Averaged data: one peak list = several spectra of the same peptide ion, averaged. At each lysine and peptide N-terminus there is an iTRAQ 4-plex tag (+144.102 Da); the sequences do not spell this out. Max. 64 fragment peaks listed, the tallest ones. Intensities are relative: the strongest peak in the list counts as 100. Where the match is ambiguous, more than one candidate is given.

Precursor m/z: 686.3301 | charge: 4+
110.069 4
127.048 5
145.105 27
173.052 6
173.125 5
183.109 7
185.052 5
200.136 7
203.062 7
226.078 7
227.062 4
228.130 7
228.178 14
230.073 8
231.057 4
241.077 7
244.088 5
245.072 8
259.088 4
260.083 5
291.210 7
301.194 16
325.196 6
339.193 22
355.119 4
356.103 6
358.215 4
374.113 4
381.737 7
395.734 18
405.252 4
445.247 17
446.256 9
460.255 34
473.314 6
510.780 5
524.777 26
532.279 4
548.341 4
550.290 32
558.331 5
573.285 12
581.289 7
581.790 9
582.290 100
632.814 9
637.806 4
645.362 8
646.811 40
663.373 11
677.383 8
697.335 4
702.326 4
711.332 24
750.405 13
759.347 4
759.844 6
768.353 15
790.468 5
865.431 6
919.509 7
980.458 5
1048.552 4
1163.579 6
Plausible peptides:
1. MKELEEDEENLNDDSLKGDS, 0.99
Calculated mass: 2741.2915 Da
Explained intensity: 83%
Order taken from the database: M1-K2, L11-N12, K17-S20
Ion assignments: 145.105 = whole tag; 173.052 = GD internal; 200.136 = NL-CO internal; 203.062 = y2-H2O; 226.078 = EN-H2O internal; 227.062 = ED-H2O internal; 228.130 = NL internal; 230.073 = ND internal; 231.057 = DD internal; 241.077 = EE-H2O internal; 244.088 = EN internal; 245.072 = ED internal; 259.088 = EE internal; 260.083 = y3-H2O; 339.193 = b3²⁺; 356.103 = EED-H2O internal; 374.113 = EED internal; 395.734 = b4²⁺; 445.247 = KGD internal; 446.256 = KGD internal iso1; 460.255 = b5²⁺; 473.314 = SLK internal; 524.777 = b6²⁺; 532.279 = y4-H2O; 548.341 = b2; 550.290 = y4; 558.331 = LKGD internal; 573.285 = b7-H2O²⁺; 582.290 = b7²⁺; 637.806 = b8-H2O²⁺; 645.362 = y5-H2O; 646.811 = b8²⁺; 663.373 = y5; 677.383 = b3; 702.326 = b9-H2O²⁺; 711.332 = b9²⁺; 750.405 = y6; 759.347 = b10-H2O²⁺; 759.844 = b10-NH3²⁺; 768.353 = b10²⁺; 790.468 = b4; 865.431 = y7; 919.509 = b5; 980.458 = y8; 1048.552 = b6; 1163.579 = b7

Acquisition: Species of origin: Plasmodium falciparum. How were the ions fragmented? By HCD.